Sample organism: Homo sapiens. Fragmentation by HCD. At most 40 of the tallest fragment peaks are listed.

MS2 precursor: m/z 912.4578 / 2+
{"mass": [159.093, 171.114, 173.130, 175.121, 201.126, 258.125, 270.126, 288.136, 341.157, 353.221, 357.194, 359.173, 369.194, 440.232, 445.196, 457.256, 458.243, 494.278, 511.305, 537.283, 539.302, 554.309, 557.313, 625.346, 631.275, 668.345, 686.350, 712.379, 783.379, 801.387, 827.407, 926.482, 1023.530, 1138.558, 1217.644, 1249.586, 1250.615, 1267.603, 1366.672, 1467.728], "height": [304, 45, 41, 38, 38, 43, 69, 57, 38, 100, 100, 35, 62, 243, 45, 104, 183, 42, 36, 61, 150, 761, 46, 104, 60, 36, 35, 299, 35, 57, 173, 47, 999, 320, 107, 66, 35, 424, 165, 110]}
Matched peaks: 175.121: y1 +R | 457.256: y4 +PGQ | 554.309: y5 +P | 625.346: y6 +A | 712.379: y7 +S | 827.407: y8 +D | 926.482: y9 +V | 1023.530: y10 +P | 1138.558: y11 +D | 1267.603: y12 +E | 1366.672: y13 +V | 1467.728: y14 +T | 171.114: b2 +VA | 357.194: b3 +W | 458.243: b4 +T | 557.313: b5 +V | 686.350: b6 +E | 801.387: b7 +D | 537.283: y5-NH3 | 1249.586: y12-H2O | 440.232: b4-H2O | 539.302: b5-H2O | 668.345: b6-H2O | 783.379: b7-H2O | 173.130: TV-CO internal | 201.126: TV internal | 258.125: AW internal | 270.126: WT-H2O internal | 288.136: WT internal | 359.173: AWT internal | 445.196: TVED internal | 159.093: immonium W
Putative peptide: VAWTVEDPVDSAPPGQR
Reliability: near certain
Modifications: none
Elemental formula: C80H122N22O27
Protein match: Mitotic interactor and substrate of PLK1 (MISP, Q8IVT2)
Protein's organism: Homo sapiens
Measured neutral mass: 1822.901 Da